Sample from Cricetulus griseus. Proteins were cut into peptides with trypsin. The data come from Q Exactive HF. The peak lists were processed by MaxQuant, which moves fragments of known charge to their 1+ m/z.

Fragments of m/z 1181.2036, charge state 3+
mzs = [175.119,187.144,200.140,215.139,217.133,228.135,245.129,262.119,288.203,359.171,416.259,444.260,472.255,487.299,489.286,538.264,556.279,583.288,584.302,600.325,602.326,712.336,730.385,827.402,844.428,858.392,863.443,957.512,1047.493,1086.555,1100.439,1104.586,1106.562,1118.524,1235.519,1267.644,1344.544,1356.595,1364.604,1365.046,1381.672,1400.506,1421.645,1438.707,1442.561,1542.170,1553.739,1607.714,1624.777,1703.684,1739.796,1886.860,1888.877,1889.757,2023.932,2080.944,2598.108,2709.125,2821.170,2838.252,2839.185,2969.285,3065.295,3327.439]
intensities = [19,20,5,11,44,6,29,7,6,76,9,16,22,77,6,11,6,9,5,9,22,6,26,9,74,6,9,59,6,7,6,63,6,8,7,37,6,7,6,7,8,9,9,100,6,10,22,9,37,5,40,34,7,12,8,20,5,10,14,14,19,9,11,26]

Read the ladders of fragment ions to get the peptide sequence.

The precursor, m/z 1181.2036 with charge state 3+, has neutral mass 3540.589 Da.

Reading from the C-terminal end, the y series starts at water plus a proton (19.018):
y1 175.119: +156.101 = R
y2 288.203: +113.084 = L/I
y3 416.259: +128.056 = Q
y4 487.299: +71.040 = A
y5 602.326: +115.027 = D
y6 730.385: +128.059 = Q
y7 844.428: +114.043 = N
y8 957.512: +113.084 = L/I
y9 1104.586: +147.074 = F
y10 1267.644: +163.058 = Y
y11 1381.672: +114.028 = N
y12 1438.707: +57.035 = G
y13 1553.739: +115.032 = D
y14 1624.777: +71.038 = A
y15 1739.796: +115.019 = D
y16 1886.860: +147.064 = F
y17 2023.932: +137.072 = H
y18 2080.944: +57.012 = G
y ion 2969.285: +888.341 = residues not identified by this step
y ion 3327.439: +358.154 = residues not identified by this step
From the end of the y ladder to the whole peptide (MH+): 214.16 = residues not identified by this step

What the steps support is [214.16 Da][358.154 Da][888.341 Da]GHFDADGNYFLNQDAQLR; they leave the rest open. L is written for L/I.

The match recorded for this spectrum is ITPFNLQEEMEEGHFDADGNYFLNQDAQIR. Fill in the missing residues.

214.16 Da is IT, whose residues add up to 214.132.
358.154 Da is PFN, whose residues add up to 358.164.
888.341 Da is LQEEMEE, whose residues add up to 888.353.
Total: 3540.589 Da calculated, 3540.589 Da from the precursor.

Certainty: secure
Fragment ions:
1438.707  y12
487.299  y4
359.171  PFN internal
844.428  y7
1104.586  y9
957.512  y8
217.133  PF-CO internal
1739.796  y15
1267.644  y10
1624.777  y14
1886.860  y16
245.129  PF internal
3327.439  y28
730.385  y6
602.326  y5
1553.739  y13
472.255  PFNL internal
2080.944  y18
187.144  a2
175.119  y1
2839.185  y24-NH3
3065.295  y26-H2O
215.139  b2
538.264  NYFL internal
1542.170  y26++
416.259  y3
827.402  y7-NH3
2969.285  y25
2023.932  y17
1381.672  y11
1086.555  y9-H2O
262.119  FN internal
288.203  y2
556.279  b5-NH3
228.135  NL internal
200.140  NL-CO internal